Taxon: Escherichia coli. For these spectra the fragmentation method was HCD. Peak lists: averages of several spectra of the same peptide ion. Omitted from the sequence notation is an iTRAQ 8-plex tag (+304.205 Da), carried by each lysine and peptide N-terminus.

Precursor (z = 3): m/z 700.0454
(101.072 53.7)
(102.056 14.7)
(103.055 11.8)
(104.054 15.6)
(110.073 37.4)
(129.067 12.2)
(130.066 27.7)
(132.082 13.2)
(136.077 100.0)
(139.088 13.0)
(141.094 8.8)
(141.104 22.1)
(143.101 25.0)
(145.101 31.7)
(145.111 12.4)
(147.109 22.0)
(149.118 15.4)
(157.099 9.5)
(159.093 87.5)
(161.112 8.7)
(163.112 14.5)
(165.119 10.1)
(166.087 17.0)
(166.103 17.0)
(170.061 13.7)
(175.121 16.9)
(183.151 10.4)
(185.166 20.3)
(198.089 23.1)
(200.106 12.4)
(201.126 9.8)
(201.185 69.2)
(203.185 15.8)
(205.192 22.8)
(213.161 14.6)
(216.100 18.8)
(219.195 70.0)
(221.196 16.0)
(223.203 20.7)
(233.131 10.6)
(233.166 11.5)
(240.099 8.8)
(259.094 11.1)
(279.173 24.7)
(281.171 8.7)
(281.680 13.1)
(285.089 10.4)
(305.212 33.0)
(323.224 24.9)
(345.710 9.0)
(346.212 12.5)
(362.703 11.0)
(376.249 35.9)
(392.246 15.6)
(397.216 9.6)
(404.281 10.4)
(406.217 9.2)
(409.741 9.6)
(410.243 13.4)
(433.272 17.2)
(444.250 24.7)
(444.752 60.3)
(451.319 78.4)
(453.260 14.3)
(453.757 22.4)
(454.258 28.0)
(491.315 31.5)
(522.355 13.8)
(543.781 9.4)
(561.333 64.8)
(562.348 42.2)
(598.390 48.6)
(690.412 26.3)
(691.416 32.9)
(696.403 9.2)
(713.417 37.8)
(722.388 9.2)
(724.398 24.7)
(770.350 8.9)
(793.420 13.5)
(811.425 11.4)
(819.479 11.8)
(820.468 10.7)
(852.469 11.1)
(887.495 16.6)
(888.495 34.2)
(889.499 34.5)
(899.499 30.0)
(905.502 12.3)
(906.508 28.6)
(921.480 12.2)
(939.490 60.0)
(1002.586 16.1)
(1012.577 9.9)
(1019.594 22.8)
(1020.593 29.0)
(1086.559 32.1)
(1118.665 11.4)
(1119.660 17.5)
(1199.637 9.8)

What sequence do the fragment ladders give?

The precursor is at m/z 700.0454, its charge is 3+, and its neutral mass is 2097.114 Da.

y series (read from the C-terminus; start 19.018, water plus a proton):
y1 451.319: +432.301 = K(+304.21)
y2 598.390: +147.071 = F
y3 713.417: +115.027 = D
y4 899.499: +186.082 = W
y5 1012.577: +113.078 = L/I
Step from the final y ion to the whole peptide (MH+): 1085.54 = a gap, not read here

b fragments, read from the N-terminus, starting with one proton (1.007):
b1 376.249: +375.242 = A with the terminal +304.21
b2 433.272: +57.023 = G
b3 561.333: +128.061 = Q
b4 724.398: +163.065 = Y
b5 811.425: +87.027 = S
b6 939.490: +128.065 = Q
b7 1086.559: +147.069 = F
b8 1199.637: +113.078 = L/I

With a calculated mass of 2097.114 Da, AGQYSQFIWDFK is the matched peptide. These steps cannot tell L from I.

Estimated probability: 0.99
Peak identities: 101.072 [Q immonium]; 136.077 [Y immonium]; 159.093 [W immonium]; 305.212 [whole tag]; 376.249 [b1]; 433.272 [b2]; 451.319 [y1]; 561.333 [b3]; 598.390 [y2]; 696.403 [a4]; 713.417 [y3]; 724.398 [b4]; 793.420 [b5-18]; 811.425 [b5]; 899.499 [y4]; 921.480 [b6-18]; 939.490 [b6]; 1012.577 [y5]; 1086.559 [b7]; 1199.637 [b8]